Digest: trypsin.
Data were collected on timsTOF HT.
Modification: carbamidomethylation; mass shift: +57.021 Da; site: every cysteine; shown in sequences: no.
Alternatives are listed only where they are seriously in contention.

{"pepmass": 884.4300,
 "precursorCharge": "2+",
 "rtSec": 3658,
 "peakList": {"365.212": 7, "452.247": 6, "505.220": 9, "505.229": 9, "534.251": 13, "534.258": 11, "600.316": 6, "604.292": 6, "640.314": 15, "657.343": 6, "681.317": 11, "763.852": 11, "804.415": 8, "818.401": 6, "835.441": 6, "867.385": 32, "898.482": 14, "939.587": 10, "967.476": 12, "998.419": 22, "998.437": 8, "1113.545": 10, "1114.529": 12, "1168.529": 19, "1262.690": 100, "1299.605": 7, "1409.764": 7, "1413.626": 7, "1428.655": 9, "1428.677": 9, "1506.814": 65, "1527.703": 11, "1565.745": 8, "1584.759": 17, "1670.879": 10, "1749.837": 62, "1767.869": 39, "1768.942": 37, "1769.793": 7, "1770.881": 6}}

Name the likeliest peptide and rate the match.
QILGGMGIMGEFPMMR (near certain, 99%)

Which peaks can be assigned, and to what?
- 534.251: y4
- 681.317: y5
- 867.385: y7
- 998.419: y8
- 1168.529: y10
- 1413.626: y13
- 763.852: y14 2+
- 600.316: b6
- 657.343: b7
- 452.247: b5-NH3
- 640.314: b7-NH3
Apparently also in the isolation window: ALGVGADAFYSLVDNEK (2+, m/z 884.94): y5 604.292, y8 967.476, y13 1428.655, y15 1584.759